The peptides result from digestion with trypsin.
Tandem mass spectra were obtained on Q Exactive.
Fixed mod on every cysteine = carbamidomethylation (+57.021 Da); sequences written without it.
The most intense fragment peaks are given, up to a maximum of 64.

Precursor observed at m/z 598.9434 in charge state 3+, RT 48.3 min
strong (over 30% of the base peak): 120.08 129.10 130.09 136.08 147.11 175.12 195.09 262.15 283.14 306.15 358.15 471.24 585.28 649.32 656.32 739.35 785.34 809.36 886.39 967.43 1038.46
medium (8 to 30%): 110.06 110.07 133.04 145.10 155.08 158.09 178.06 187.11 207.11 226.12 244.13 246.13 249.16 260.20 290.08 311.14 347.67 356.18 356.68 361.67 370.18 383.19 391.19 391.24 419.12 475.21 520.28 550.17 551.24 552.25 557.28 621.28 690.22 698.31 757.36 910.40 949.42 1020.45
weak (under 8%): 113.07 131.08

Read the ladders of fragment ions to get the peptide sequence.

The 3+ precursor at m/z 598.9434 corresponds to a neutral mass of 1793.808 Da.

y ladder (C-terminus first), start = water + proton (19.018):
y1 147.11: +128.09 = K
y2 260.20: +113.09 = L/I
y3 391.24: +131.04 = M
y4 520.28: +129.04 = E
y5 649.32: +129.04 = E
y6 809.36: +160.04 = C(+57.02)
y7 910.40: +101.04 = T
y8 967.43: +57.03 = G
y9 1038.46: +71.03 = A
Gap between the last y ion and the whole peptide (MH+): 756.36 = a gap (residues unknown)

b series, N-terminal residue first, counted from a proton (1.007):
b2 195.09: +194.08 = possibly G + H
b3 358.15: +163.06 = Y
b4 471.24: +113.09 = L/I
b5 585.28: +114.04 = N
b6 656.32: +71.04 = A
b7 757.36: +101.04 = T

So far the sequence reads {194.08}YLNATAGTCEEMLK, with masses in place of the unread parts. Leu and Ile weigh the same, so both are written L.

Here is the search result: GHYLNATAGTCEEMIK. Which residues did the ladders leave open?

Gap 194.08 -> GH (194.080)
Calculated mass 1793.808 Da; observed 1793.808 Da.

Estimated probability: 99%
Assignments: 110.07 (imm. H), 129.10 (y1-H2O), 130.09 (y1-NH3), 133.04 (imm. C(cam)), 136.08 (imm. Y), 147.11 (y1), 195.09 (b2), 226.12 (ATA-H2O internal), 244.13 (ATA internal), 260.20 (y2), 290.08 (CE internal), 358.15 (b3), 370.18 (b7-H2O++), 391.24 (y3), 419.12 (CEE internal), 471.24 (b4), 475.21 (y8-H2O++), 520.28 (y4), 550.17 (CEEM internal), 557.28 (a5), 585.28 (b5), 649.32 (y5), 656.32 (b6), 739.35 (b7-H2O), 757.36 (b7), 809.36 (y6), 910.40 (y7), 949.42 (y8-H2O), 967.43 (y8), 1020.45 (y9-H2O), 1038.46 (y9)